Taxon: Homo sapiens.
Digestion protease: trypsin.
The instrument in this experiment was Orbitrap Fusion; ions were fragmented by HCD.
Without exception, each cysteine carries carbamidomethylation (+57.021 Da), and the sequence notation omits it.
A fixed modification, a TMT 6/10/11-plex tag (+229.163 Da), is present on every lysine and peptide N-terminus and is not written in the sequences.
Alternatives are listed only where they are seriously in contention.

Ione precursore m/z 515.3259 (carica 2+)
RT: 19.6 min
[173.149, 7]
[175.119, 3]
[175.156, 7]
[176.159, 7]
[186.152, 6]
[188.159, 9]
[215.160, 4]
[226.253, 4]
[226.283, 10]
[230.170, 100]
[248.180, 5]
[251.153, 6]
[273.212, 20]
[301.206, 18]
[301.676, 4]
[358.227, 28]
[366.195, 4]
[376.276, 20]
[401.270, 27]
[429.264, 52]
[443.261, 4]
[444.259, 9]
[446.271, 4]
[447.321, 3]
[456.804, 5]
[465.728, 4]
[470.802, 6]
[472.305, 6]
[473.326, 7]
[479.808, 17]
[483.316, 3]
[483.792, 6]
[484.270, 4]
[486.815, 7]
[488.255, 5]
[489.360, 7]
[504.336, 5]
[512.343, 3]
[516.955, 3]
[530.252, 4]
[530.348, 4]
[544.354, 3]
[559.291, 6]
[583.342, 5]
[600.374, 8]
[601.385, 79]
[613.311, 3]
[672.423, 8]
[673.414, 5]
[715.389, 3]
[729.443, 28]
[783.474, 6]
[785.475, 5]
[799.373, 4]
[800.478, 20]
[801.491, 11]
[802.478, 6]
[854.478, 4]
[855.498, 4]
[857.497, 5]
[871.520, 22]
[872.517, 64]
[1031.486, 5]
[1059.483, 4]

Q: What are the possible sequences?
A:
1. AGAPGKA (confident, 99%)

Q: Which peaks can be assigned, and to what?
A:
cleaved tag	230.170
a1	273.212
b1	301.206
b2	358.227
a3	401.270
b3	429.264
b6(2+)	470.802
y3	504.336
b5	583.342
y4	601.385
y5	672.423
y6	729.443

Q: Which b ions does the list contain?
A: b1, b2, b3, b5 and b6.

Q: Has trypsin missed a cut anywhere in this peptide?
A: Uncut after K6; total 1.

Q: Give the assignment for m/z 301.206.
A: Peak at m/z 301.206, assigned b1: the first residue (A), charge 1+.

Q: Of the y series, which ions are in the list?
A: y3, y4, y5 and y6.